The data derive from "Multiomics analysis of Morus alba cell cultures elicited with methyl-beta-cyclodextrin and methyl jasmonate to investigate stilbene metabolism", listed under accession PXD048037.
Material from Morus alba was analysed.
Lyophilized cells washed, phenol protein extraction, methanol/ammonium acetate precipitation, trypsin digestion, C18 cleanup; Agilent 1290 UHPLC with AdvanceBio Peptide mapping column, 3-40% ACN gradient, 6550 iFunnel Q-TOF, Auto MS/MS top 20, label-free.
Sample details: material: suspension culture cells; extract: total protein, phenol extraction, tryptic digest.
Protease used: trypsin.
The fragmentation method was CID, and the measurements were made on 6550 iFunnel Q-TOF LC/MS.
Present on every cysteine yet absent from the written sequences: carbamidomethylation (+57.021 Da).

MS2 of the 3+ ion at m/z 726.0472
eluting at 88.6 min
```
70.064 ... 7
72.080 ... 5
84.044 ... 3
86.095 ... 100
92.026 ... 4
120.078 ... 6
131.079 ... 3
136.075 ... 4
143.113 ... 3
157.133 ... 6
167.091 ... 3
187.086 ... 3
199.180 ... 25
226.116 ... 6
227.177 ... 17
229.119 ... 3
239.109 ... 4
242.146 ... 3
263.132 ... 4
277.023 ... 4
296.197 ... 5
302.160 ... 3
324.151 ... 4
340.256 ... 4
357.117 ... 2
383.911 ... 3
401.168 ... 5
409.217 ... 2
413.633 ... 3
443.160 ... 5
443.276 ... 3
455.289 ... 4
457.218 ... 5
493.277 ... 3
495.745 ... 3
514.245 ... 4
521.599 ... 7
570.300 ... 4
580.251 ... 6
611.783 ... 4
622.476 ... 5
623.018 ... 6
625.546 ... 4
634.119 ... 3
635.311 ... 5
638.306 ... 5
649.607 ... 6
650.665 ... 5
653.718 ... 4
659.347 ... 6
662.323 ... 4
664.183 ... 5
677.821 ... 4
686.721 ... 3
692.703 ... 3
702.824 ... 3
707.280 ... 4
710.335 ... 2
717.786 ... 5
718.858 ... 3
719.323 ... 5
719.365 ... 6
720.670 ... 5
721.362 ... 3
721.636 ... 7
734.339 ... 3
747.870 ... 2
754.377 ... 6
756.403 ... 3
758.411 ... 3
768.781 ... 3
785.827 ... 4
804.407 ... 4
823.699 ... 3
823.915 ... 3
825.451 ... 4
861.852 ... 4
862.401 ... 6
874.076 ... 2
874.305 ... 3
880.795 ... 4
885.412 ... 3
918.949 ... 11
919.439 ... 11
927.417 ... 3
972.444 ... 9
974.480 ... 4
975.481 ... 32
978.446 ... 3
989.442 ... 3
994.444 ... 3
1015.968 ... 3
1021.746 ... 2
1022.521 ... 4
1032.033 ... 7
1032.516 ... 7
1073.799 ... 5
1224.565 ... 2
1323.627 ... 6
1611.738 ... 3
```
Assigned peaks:
| m/z | ion |
|---|---|
| 70.064 | imm. P |
| 72.080 | imm. V |
| 84.044 | imm. E-H2O |
| 86.095 | imm. L/I |
| 120.078 | imm. F |
| 136.075 | imm. Y |
| 199.180 | a2 |
| 227.177 | b2 |
| 229.119 | LD internal |
| 340.256 | b3 |
| 401.168 | DDVA internal |
| 409.217 | y3 |
| 455.289 | b4 |
| 635.311 | y5 |
| 662.323 | y11²⁺ |
| 710.335 | y12-NH3²⁺ |
| 718.858 | y12²⁺ |
| 754.377 | y13²⁺ |
| 885.412 | y7 |
| 918.949 | y16²⁺ |
| 972.444 | y8 |
| 975.481 | y17²⁺ |
| 1032.033 | y18²⁺ |
| 1323.627 | y11 |
Top candidate: ILLDDVAITHLSYSPEFSR
Conf.: confident
Close rivals: none in contention
Elemental formula: C99H154N24O31
Mass error: -0.6 ppm
Matched intensity: 47%
Backbone bonds with an ion: 11 of 18
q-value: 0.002
Measured neutral mass: 2175.120 Da
Peptide ends: one end was not made by the enzyme